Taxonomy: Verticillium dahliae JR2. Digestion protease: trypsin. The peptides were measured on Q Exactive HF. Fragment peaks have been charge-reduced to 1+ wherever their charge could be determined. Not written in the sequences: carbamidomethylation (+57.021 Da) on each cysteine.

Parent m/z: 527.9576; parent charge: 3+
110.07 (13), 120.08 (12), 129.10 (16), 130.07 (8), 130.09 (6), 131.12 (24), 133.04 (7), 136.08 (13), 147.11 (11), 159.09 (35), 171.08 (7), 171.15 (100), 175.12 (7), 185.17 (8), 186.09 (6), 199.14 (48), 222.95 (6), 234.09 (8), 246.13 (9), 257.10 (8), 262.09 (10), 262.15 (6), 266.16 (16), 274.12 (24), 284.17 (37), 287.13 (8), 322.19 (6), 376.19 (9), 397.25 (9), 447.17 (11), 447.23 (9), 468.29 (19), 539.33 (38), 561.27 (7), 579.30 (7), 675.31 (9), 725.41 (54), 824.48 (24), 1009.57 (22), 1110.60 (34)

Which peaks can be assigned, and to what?
m/z 147.11: y1
m/z 284.17: y2
m/z 397.25: y3
m/z 468.29: y4
m/z 539.33: y5
m/z 725.41: y6
m/z 824.48: y7
m/z 1009.57: y9
m/z 1110.60: y10
m/z 199.14: b2
m/z 129.10: y1-H2O
m/z 130.09: y1-NH3
m/z 266.16: y2-H2O
m/z 171.15: a2
m/z 186.09: internal GQ
m/z 234.09: internal CT-CO
m/z 246.13: internal LC-CO
m/z 262.09: internal CT
m/z 274.12: internal LC
m/z 287.13: internal TGQ
m/z 322.19: internal ALH
m/z 447.17: internal CTGQ
m/z 110.07: imm H
m/z 133.04: imm C(cam)
m/z 159.09: imm W

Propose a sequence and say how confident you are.
VVLCTGQVWAALHK
Conf.: 99%

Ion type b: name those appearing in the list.
b2.

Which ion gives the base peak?
m/z 171.15 is identified as a2, representing the first 2 residues (VV), charge 1+, minus CO.